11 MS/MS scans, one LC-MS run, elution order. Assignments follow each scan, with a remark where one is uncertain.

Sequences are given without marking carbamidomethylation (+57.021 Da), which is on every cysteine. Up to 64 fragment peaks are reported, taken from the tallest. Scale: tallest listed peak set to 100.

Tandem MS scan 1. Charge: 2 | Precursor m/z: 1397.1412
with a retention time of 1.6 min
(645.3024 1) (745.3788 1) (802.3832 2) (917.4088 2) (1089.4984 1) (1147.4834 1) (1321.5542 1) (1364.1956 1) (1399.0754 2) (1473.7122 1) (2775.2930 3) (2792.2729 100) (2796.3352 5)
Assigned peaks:
- 2792.2729: precursor
- 802.3832: y7
- 917.4088: y8
- 1147.4834: b12
- 1089.4984: y10
- 645.3024: b7
Suggested sequence: NMVTGAAQMDGAILVCAATDGPM[+15.9949]PQTR as its M+1 isotope, probability 20%; NMVTGAAQ[+0.9840]MDGAILVCAATDGPM[+15.9949]PQTR, probability 15%

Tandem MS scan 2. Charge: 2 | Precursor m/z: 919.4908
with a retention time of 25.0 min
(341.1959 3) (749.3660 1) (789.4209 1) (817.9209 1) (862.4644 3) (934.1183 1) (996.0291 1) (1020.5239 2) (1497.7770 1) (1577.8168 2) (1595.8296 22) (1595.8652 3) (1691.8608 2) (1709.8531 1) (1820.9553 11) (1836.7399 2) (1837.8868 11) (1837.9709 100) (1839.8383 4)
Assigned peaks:
- 1837.9709: precursor
- 1595.8296: y15
- 341.1959: y3
- 862.4644: y8
- 1020.5239: y10
- 1691.8608: b16
- 1577.8168: y15-H2O
- 789.4209: y15-H2O^2+
- 749.3660: y7
- 817.9209: b15^2+
- 1497.7770: b14
Suggested sequence: NKPHLN[+0.9840]IGTIGHVDHGK, probability 75%

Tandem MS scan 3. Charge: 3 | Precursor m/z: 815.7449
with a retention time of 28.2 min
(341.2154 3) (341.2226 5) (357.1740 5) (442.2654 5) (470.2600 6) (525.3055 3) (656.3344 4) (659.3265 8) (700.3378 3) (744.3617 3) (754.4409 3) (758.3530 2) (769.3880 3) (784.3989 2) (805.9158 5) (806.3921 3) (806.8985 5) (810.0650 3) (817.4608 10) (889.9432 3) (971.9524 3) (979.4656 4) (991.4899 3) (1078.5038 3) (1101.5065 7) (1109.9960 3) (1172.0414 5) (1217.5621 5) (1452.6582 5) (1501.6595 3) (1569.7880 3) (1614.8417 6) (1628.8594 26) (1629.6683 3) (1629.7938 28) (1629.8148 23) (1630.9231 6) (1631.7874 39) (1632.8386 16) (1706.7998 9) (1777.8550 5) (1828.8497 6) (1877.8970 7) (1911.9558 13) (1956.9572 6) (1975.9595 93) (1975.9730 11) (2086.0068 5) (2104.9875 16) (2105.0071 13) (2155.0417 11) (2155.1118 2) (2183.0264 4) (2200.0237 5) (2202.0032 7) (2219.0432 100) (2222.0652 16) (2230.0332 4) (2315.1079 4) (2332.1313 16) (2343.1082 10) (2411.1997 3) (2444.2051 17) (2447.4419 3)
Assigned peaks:
- 2219.0432: y20
- 1975.9595: y18
- 2104.9875: y19
- 2332.1313: y21
- 1911.9558: y18-CH4SO
- 2155.0417: y20-CH4SO
- 1706.7998: y15
- 2202.0032: y20-NH3
- 1101.5065: y20-NH3^2+
- 470.2600: b4
- 442.2654: a4
- 1777.8550: y16
- 357.1740: INE internal
- 1217.5621: y10
- 979.4656: y18-H2O^2+
- 2315.1079: y21-NH3
- 656.3344: y5
- 341.2154: b3
- 525.3055: PTAAAL internal
- 810.0650: precursor-NH3^3+
Suggested sequence: IINEPTAAALAYGM[+15.9949]DKNHKDQ[+0.9840]K, probability 50%

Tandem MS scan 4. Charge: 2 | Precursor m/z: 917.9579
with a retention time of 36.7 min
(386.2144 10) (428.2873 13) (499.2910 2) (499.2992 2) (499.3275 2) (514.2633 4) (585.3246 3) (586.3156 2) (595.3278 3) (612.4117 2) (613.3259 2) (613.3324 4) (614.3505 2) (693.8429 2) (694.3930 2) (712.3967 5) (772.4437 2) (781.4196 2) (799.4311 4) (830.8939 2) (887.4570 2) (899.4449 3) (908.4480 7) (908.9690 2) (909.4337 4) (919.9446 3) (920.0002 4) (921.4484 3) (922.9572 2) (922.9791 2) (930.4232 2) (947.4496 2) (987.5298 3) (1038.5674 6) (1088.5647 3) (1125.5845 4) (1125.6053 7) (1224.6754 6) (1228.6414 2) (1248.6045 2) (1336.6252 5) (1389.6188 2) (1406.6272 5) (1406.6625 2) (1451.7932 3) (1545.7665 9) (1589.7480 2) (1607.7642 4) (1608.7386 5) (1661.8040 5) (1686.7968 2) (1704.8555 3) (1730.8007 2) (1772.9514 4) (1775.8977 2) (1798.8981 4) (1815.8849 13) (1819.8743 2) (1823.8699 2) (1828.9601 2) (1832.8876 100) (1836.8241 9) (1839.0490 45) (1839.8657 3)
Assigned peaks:
- 428.2873: y4
- 908.4480: precursor-H2O^2+
- 1406.6272: b13
- 1607.7642: y15
- 1088.5647: y10
- 987.5298: y9
- 499.3275: y5
- 1406.6625: y13
- 586.3156: b6
- 772.4437: y7
- 499.2910: b5
- 1389.6188: b13-NH3
- 1248.6045: y11
- 612.4117: y6
- 1589.7480: y15-H2O
- 930.4232: b9-H2O
Suggested sequence: ILSNASCTTNCLAPLAK as its M+1 isotope, probability 70%; ILSNASCTTN[+0.9840]CLAPLAK, probability 10%
Either deamidation, or the instrument picked a heavier isotope.

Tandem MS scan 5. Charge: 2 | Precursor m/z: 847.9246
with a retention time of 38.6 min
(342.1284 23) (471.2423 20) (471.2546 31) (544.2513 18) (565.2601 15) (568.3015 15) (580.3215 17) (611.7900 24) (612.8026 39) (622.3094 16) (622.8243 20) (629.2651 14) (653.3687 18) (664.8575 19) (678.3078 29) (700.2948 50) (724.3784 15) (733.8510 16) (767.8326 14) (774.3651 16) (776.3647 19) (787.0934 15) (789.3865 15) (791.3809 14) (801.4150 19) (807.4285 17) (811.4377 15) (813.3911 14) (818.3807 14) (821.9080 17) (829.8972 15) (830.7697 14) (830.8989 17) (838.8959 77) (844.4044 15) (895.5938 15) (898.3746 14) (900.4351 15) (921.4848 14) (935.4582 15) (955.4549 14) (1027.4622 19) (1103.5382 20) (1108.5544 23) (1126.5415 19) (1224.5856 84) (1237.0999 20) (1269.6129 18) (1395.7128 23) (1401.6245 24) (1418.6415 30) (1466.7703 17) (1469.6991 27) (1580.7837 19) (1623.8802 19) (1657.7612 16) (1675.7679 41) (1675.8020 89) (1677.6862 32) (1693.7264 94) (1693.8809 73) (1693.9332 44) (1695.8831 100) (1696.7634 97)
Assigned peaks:
- 1224.5856: y12
- 700.2948: y6
- 612.8026: y12^2+
- 471.2423: b4
- 1269.6129: b13-NH3
- 568.3015: b5
- 565.2601: y5-CH4SO
- 629.2651: y5
- 791.3809: y15^2+
- 813.3911: y7
- 955.4549: y9
Suggested sequence: IIN[+0.9840]EPTAAALAYGM[+15.9949]DK, probability 65%

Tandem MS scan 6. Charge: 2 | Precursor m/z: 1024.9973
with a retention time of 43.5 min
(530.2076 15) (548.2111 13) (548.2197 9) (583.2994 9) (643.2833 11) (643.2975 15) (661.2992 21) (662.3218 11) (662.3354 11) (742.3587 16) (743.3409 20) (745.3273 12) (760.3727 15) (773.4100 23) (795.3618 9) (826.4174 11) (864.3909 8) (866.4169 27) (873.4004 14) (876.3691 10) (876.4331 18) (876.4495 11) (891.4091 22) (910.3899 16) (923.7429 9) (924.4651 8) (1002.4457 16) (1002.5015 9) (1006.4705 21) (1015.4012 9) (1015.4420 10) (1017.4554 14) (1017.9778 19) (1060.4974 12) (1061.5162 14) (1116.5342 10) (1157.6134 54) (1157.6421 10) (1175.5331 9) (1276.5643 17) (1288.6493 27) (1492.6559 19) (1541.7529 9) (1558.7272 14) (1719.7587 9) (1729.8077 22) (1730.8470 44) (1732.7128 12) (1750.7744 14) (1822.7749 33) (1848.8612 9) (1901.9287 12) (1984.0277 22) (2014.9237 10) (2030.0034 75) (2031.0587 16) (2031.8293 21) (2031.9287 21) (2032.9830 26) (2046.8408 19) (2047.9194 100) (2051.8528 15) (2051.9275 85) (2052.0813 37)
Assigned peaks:
- 1157.6134: y11
- 1288.6493: y12
- 891.4091: b8
- 661.2992: b6
- 743.3409: b7-NH3
- 742.3587: b7-H2O
- 530.2076: b5-H2O
- 760.3727: b7
- 873.4004: b8-H2O
- 548.2111: b5
- 1901.9287: b18
- 876.4495: y8
- 643.2833: b6-H2O
- 924.4651: b9-CH4SO
Suggested sequence: M[+15.9949]QNGTLVMPAINVNDSVTK as its M+1 isotope, probability 40%

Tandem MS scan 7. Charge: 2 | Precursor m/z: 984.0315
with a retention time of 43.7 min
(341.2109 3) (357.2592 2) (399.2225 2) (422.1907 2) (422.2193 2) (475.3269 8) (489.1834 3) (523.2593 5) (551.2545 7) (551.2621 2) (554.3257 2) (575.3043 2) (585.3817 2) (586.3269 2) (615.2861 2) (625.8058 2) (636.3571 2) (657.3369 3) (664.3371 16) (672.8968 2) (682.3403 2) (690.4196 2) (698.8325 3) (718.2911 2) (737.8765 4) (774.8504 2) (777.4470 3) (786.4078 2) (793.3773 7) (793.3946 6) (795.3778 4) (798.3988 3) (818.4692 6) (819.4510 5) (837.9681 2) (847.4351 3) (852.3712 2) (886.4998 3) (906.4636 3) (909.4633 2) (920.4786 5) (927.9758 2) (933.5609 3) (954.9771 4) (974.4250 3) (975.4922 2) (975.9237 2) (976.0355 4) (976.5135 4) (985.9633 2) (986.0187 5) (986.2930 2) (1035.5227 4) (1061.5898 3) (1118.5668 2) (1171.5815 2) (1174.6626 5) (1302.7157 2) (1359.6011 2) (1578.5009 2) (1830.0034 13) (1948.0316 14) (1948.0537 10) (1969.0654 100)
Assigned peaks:
- 664.3371: b6
- 1830.0034: y16
- 475.3269: y4
- 793.3773: b7
- 551.2545: b5
- 1174.6626: y10
- 819.4510: y7
- 523.2593: a5
- 737.8765: b13-H2O^2+
- 1035.5227: b9
- 906.4636: b8
- 1061.5898: y9
- 422.2193: b4
- 690.4196: y6
- 585.3817: y5-H2O
Suggested sequence: HGVQELEIELQ[+0.9840]SQLSKK, probability 85%; HGVQELEIELQSQ[+0.9840]LSKK, probability 5%
Localization is not certain.
Backbone bonds with an ion: 10 of 16

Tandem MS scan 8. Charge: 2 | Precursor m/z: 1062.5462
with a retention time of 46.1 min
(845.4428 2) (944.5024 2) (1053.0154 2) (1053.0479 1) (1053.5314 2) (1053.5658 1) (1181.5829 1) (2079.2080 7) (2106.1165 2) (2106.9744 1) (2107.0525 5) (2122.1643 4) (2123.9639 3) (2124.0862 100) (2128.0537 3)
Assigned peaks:
- 2124.0862: precursor
- 944.5024: b9
- 1053.5314: precursor-H2O^2+
- 845.4428: b8
Suggested sequence: SSSNIDKLVGEINASN[+0.9840]AYIK, probability 20%; SSSNIDKLVGEIN[+0.9840]ASNAYIK, probability 20%
Localization is not certain.

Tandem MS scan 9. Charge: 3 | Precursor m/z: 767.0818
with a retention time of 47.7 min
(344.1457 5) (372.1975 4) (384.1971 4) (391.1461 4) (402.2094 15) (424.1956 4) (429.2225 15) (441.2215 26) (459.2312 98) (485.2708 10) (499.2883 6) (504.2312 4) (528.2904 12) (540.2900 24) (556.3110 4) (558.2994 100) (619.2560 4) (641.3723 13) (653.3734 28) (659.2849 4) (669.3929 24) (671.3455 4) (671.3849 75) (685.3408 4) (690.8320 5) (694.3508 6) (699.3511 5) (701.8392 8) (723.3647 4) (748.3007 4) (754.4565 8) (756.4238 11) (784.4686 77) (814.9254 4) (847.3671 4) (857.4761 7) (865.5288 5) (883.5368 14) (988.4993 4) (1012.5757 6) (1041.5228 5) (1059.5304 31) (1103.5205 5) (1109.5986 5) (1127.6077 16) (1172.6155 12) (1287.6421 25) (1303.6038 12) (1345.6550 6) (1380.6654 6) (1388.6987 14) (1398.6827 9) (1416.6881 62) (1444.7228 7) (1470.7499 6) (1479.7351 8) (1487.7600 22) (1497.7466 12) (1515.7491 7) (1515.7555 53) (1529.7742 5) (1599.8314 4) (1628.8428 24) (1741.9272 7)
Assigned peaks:
- 558.2994: y6
- 459.2312: y5
- 784.4686: y8
- 671.3849: y7
- 1416.6881: b14
- 1515.7555: b15
- 1059.5304: b11
- 653.3734: y7-H2O
- 441.2215: y5-H2O
- 1287.6421: b13
- 540.2900: y6-H2O
- 1628.8428: b16
- 669.3929: b7
- 1487.7600: a15
- 1127.6077: y11
- 402.2094: y4
- 883.5368: y9
- 1388.6987: a14
- 1172.6155: b12
- 1497.7466: b15-H2O
- 756.4238: b8
- 1398.6827: b14-H2O
- 857.4761: b9
- 1741.9272: b17
- 1012.5757: y10
- 499.2883: b5
- 1109.5986: y11-H2O
- 1041.5228: b11-H2O
- 865.5288: y9-H2O
- 344.1457: DID internal
- 556.3110: b6
- 814.9254: b16^2+
- 384.1971: y4-H2O
- 391.1461: STSD internal
Suggested sequence: ALKDAGLSTSDIDEVILVGGST[-18.0106]R, probability 45%; ALKDAGLSTSDIDEVILVGGS[-18.0106]TR, probability 40%
Localization is not certain.

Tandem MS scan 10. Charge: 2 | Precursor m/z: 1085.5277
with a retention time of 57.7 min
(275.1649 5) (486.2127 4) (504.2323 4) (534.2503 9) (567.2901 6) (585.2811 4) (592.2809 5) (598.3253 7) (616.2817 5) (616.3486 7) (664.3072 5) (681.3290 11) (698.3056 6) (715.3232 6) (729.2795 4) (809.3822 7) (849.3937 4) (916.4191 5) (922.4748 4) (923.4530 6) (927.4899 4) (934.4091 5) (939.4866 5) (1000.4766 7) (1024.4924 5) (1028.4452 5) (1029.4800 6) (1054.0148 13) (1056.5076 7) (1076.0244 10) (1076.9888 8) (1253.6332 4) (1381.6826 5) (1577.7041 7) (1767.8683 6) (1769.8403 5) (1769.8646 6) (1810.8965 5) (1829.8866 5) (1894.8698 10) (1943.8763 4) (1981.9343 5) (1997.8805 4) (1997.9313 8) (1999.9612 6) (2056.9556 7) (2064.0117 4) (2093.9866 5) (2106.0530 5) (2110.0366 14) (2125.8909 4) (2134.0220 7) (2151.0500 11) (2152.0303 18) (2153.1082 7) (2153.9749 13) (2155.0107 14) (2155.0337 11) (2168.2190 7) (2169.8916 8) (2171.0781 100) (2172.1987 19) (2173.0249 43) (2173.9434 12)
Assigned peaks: none
Suggested sequence: unassigned

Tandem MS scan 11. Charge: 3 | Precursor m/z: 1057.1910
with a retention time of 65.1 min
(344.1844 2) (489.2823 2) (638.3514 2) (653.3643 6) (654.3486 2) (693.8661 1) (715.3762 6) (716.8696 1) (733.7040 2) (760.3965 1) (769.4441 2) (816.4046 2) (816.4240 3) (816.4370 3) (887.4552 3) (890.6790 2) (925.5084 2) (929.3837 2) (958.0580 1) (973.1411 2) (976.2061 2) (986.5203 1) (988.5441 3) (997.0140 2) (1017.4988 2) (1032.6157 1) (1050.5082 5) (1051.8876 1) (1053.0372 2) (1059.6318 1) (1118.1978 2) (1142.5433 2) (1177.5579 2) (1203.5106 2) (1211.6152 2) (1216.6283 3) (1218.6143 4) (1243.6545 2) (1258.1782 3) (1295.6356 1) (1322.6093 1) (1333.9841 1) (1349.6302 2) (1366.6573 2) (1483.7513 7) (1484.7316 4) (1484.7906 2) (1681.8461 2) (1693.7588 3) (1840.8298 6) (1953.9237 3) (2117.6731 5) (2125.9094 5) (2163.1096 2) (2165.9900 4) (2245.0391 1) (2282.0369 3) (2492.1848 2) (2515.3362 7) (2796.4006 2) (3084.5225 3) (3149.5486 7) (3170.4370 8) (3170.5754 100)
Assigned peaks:
- 715.3762: y6
- 1840.8298: b18
- 2165.9900: b21-H2O
- 1953.9237: b19
- 1216.6283: y11
- 1693.7588: b17
- 816.4240: y7
- 887.4552: y8
- 986.5203: y9
Suggested sequence: GILSM[+15.9949]ANSGPNTN[+0.9840]GSQFFITEVATPWLDGK, probability 35%; GILSM[+15.9949]ANSGPNTNGSQ[+0.9840]FFITEVATPWLDGK, probability 10%; GILSM[+15.9949]AN[+0.9840]SGPNTNGSQFFITEVATPWLDGK, probability 5%; GILSM[+15.9949]ANSGPN[+0.9840]TNGSQFFITEVATPWLDGK, probability 5%
Localization is not certain.

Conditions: The origin of the sample is Chryseobacterium nematophagum. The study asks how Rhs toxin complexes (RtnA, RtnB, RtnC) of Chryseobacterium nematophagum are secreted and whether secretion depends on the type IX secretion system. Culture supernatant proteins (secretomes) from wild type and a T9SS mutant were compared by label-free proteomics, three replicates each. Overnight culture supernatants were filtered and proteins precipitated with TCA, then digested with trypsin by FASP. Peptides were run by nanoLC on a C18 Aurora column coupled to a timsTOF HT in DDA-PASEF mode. Experimental condition: material: culture supernatant (secreted proteins); time: overnight culture; extract: TCA precipitation. The digestion used trypsin. Instrument used: timsTOF HT.